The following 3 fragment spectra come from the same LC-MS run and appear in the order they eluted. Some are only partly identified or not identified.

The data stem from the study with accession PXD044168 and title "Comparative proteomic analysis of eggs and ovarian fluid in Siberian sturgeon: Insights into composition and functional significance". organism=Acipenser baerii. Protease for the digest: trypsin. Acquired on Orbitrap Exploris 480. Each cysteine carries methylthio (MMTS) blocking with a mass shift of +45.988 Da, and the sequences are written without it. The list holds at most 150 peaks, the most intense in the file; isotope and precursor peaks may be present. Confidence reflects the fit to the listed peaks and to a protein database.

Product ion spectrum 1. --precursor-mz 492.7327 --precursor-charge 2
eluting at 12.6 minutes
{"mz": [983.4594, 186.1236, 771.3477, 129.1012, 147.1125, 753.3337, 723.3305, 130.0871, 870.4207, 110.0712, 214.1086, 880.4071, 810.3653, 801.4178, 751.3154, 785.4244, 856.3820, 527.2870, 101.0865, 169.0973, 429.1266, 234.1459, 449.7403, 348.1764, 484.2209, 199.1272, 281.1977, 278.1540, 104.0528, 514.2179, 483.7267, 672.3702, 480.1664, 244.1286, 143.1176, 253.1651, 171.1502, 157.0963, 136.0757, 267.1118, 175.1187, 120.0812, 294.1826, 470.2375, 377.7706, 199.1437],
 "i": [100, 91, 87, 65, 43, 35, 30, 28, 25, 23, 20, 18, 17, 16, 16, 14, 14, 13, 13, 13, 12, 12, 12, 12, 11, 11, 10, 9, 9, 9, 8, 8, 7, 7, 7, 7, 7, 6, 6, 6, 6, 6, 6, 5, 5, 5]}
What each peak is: 147.1125 (y1+ +K), 234.1459 (y2+ +S), 771.3477 (y7+), 870.4207 (y8+ +V), 480.1664 (b4+), 751.3154 (b7+ +LSA), 129.1012 (y1-H2O+), 130.0871 (y1-NH3+), 753.3337 (y7-H2O+), 186.1236 (a2+), 723.3305 (a7+), 483.7267 (parent-H2O++), 484.2209 (parent-NH3++)
Proposed sequence: NVEDLSASK and a sodium ion in place of a proton (+21.982 Da), position not fixed by the fragments (confidence 0.90)
From protein: Vitellogenin (EOD39_12989, A0A662YPP2)

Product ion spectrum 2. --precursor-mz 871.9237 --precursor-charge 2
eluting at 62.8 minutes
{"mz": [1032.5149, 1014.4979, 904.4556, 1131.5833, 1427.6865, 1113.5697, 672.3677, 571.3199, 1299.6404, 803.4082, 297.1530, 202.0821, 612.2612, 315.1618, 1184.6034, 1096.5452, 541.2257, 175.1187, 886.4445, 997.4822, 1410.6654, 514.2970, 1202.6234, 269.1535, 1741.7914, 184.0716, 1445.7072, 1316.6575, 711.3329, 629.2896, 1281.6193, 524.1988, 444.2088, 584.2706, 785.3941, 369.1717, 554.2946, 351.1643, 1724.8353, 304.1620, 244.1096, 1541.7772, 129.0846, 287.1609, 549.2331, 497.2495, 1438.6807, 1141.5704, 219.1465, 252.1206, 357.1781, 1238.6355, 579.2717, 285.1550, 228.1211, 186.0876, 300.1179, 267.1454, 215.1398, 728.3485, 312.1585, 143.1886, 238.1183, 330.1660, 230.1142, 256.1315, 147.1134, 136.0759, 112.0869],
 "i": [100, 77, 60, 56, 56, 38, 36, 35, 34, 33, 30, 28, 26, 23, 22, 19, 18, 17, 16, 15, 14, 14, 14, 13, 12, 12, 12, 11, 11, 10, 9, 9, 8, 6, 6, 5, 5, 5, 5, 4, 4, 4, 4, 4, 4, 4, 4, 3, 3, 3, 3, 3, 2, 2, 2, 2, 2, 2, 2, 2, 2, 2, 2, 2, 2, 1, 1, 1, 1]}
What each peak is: 175.1187 (y1+ +R), 304.1620 (y2+ +E), 514.2970 (y4+ +PL), 571.3199 (y5+ +G), 672.3677 (y6+ +T), 803.4082 (y7+ +M), 904.4556 (y8+ +T), 1032.5149 (y9+ +Q), 1131.5833 (y10+ +V), 1202.6234 (y11+ +A), 1299.6404 (y12+ +N[-17.0265]), 202.0821 (b2+ +NS), 444.2088 (b4+ +IE), 541.2257 (b5+ +N[-17.0265]), 612.2612 (b6+ +A), 711.3329 (b7+ +V), 554.2946 (y5-NH3+), 785.3941 (y7-H2O+), 886.4445 (y8-H2O+), 1014.4979 (y9-H2O+), 1113.5697 (y10-H2O+), 1184.6034 (y11-H2O+), 1281.6193 (y12-H2O+), 1410.6654 (y13-H2O+), 184.0716 (b2-H2O+), 297.1530 (b3-H2O+), 524.1988 (b5-NH3+), 584.2706 (a6+), 230.1142 (internal-QT), 238.1183 (internal-TGP-H2O), 256.1315 (internal-TGP), 330.1660 (internal-SIE), 112.0869 (R-NH3 immonium)
Proposed sequence: NSIEN[-17.0265]AVQTMTGPLER (confidence 0.75) / something unlisted (confidence 0.25)

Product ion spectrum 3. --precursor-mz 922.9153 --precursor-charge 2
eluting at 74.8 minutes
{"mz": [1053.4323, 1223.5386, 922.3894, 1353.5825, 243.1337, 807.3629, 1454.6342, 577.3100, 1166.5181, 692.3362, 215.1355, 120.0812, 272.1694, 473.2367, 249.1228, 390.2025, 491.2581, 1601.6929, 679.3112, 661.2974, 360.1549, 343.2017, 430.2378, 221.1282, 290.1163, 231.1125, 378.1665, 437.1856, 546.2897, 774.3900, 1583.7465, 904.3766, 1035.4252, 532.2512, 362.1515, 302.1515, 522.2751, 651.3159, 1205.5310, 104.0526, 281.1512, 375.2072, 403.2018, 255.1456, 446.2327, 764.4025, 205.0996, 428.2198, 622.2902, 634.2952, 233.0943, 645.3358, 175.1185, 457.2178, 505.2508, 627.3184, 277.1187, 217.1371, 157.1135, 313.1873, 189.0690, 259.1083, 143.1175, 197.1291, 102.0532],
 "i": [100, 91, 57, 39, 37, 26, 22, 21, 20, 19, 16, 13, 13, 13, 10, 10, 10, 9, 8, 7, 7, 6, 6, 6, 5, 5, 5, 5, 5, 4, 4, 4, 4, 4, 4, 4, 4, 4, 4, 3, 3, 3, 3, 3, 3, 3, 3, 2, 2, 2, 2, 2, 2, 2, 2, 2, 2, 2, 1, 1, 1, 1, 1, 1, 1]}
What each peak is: 175.1185 (y1+ +R), 272.1694 (y2+ +P), 430.2378 (y4+ +SA), 577.3100 (y5+ +F), 692.3362 (y6+ +D), 807.3629 (y7+ +D), 1053.4323 (y9+ +MN[+0.9840]), 1166.5181 (y10+ +I), 1223.5386 (y11+ +G), 243.1337 (b2+ +LE), 390.2025 (b3+ +F), 622.2902 (b5+ +TM), 679.3112 (b6+ +G), 255.1456 (y2-NH3+), 904.3766 (y8-H2O+), 1035.4252 (y9-H2O+), 1205.5310 (y11-H2O+), 473.2367 (b4-H2O+), 661.2974 (b6-H2O+), 774.3900 (b7-H2O+), 215.1355 (a2+), 651.3159 (a6+), 189.0690 (internal-MG), 205.0996 (internal-TM-CO), 221.1282 (internal-FT-CO), 231.1125 (internal-FT-H2O), 233.0943 (internal-TM), 249.1228 (internal-FT), 259.1083 (internal-EF-H2O), 277.1187 (internal-EF), 290.1163 (internal-TMG), 302.1515 (internal-MGI), 360.1549 (internal-EFT-H2O), 378.1665 (internal-EFT), 403.2018 (internal-TMGI), 437.1856 (internal-FTMG), 104.0526 (M immonium), 120.0812 (F immonium)
Proposed sequence: LEFTMGIMN[+0.9840]DDFSAPR (confidence 0.98)
Theoretical neutral mass: 1843.8121 Da | Intensity explained: 71% | From protein: Zona pellucida sperm-binding protein 3-like (ZP3, A0AAD8D2L1) | Order not shown by the fragments: L1-E2, T4-M5, M8-N9, S13-A14